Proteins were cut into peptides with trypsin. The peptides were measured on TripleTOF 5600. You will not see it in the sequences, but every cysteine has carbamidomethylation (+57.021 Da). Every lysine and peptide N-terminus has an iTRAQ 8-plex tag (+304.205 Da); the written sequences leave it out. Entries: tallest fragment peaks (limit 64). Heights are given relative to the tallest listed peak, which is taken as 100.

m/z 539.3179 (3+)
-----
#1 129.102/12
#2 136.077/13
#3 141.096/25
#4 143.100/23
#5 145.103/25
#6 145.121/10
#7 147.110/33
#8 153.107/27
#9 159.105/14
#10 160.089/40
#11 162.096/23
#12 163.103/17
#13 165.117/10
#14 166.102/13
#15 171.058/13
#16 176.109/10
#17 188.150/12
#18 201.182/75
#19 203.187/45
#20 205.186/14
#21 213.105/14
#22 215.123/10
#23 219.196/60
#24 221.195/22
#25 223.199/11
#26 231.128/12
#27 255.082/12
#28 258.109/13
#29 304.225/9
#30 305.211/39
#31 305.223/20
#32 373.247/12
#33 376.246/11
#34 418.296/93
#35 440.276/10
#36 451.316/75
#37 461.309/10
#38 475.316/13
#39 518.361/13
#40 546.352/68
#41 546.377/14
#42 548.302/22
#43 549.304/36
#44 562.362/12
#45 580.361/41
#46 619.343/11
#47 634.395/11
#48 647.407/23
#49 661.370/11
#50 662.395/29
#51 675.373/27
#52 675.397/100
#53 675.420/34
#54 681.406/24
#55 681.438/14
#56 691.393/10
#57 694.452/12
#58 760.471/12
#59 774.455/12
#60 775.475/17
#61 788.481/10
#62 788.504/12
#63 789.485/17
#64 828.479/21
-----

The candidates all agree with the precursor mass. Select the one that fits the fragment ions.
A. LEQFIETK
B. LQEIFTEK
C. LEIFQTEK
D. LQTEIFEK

Option B. Series b and y, matched ions: 4 for A, 8 for B, 4 for C and 5 for D.

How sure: high
Fragment annotation:
b3	675.397
b1	418.296
y1	451.316
b2	546.352
y2	580.361
tag ion	305.211
y3	681.406
a3	647.407
y4	828.479
a2	518.361
b4	788.481